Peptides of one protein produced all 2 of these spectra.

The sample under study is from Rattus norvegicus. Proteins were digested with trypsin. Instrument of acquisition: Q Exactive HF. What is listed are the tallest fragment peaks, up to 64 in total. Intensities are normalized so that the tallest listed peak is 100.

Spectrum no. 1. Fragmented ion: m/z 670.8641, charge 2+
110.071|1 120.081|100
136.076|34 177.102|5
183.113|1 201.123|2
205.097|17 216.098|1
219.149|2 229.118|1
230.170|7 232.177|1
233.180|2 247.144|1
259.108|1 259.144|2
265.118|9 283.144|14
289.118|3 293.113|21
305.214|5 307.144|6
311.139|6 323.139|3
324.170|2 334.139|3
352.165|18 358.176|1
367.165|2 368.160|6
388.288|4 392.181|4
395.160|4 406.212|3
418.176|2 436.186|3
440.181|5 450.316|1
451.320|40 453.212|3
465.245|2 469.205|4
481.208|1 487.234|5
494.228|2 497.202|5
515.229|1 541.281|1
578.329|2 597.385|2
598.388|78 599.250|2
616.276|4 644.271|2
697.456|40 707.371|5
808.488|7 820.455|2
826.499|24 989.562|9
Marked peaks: 451.320 = y1 +K(+304.21), 598.388 = y2 +F, 697.456 = y3 +V, 826.499 = y4 +E, 989.562 = y5 +Y, 205.097 = b2 +FG, 352.165 = b3 +F, 515.229 = b4 +Y, 644.271 = b5 +E, 808.488 = y4-H2O, 177.102 = a2, 324.170 = a3, 487.234 = a4, 616.276 = a5, 201.123 = int(EV-CO), 219.149 = int(VF-CO), 229.118 = int(EV), 247.144 = int(VF), 265.118 = int(YE-CO), 283.144 = int(FY-CO), 293.113 = int(YE), 311.139 = int(FY), 368.160 = int(GFY), 392.181 = int(YEV), 440.181 = int(FYE), 497.202 = int(GFYE), 120.081 = imm(F), 136.076 = imm(Y), 305.214 = cleaved tag
Rank 1: FGFYEVFK(+304.21) [almost certain, 99%]

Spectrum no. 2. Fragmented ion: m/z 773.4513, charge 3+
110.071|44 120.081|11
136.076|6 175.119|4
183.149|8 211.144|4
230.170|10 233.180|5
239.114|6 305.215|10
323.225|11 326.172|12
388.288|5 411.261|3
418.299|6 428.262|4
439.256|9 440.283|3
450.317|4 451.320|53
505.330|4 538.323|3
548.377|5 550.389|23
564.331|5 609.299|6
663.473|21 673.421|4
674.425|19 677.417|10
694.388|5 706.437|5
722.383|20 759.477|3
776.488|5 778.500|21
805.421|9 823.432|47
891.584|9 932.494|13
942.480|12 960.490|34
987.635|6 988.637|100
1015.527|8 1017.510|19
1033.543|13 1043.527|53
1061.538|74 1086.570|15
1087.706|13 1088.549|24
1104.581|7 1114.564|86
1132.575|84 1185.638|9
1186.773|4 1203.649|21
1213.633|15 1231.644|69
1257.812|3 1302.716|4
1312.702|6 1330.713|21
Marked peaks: 451.320 = y1 +K(+304.21), 550.389 = y2 +V, 663.473 = y3 +L, 778.500 = y4 +D, 891.584 = y5 +L, 988.637 = y6 +P, 1087.706 = y7 +V, 1186.773 = y8 +V, 1257.812 = y9 +A, 609.299 = b3 +(+304.21)-SC(+57.02)G, 722.383 = b4 +L, 823.432 = b5 +T, 960.490 = b6 +H, 1061.538 = b7 +T, 1132.575 = b8 +A, 1231.644 = b9 +V, 1330.713 = b10 +V, 805.421 = b5-H2O, 942.480 = b6-H2O, 1043.527 = b7-H2O, 1114.564 = b8-H2O, 1213.633 = b9-H2O, 1312.702 = b10-H2O, 694.388 = a4, 932.494 = a6, 1033.543 = a7, 1104.581 = a8, 1203.649 = a9, 1302.716 = a10, 183.149 = int(PL-CO), 211.144 = int(PL), 239.114 = int(TH), 326.172 = int(PLD), 439.256 = int(PLDL), 538.323 = int(PLDLV), 110.071 = imm(H), 305.215 = cleaved tag
Rank 1: (+304.21)-SC(+57.02)GLTHTAVVPLDLVK(+304.21) [almost certain, 99%]

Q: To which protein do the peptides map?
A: Solute carrier family 25 member 3 (Slc25a3, P16036).

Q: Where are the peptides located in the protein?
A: SCGLTHTAVVPLDLVK (69-84), FGFYEVFK (132-139).

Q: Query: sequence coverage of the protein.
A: Residues covered: 24; residues in the protein: 356; coverage: 7%.